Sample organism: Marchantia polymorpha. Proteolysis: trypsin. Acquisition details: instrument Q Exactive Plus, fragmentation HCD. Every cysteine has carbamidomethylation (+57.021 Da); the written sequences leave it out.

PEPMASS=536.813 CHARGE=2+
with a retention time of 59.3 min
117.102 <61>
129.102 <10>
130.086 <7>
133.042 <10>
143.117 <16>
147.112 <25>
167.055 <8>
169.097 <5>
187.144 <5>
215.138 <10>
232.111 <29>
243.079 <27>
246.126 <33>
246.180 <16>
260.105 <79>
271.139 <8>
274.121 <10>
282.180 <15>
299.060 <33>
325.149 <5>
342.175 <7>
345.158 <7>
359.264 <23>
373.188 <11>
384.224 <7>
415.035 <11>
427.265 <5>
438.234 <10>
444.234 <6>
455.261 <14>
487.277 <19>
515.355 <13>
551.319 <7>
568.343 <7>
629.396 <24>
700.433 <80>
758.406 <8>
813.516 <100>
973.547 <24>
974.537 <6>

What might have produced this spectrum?
#1 VCLANGVIVK (99%)

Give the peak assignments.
{"129.102": "y1-H2O", "130.086": "y1-NH3", "133.042": "imm C(cam)", "147.112": "y1", "232.111": "a2", "246.126": "internal CL-CO", "246.180": "y2", "260.105": "b2", "271.139": "internal NGV", "274.121": "internal CL", "342.175": "internal ANGV", "345.158": "internal CLA", "359.264": "y3", "373.188": "b3", "384.224": "internal NGVI", "487.277": "y9²⁺", "515.355": "y5", "629.396": "y6", "700.433": "y7", "813.516": "y8", "973.547": "y9"}

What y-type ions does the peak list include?
y1, y2, y3, y5, y6, y7, y8 and y9.

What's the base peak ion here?
The signal at m/z 813.516 corresponds to y8, namely the last 8 residues (LANGVIVK), charge 1+.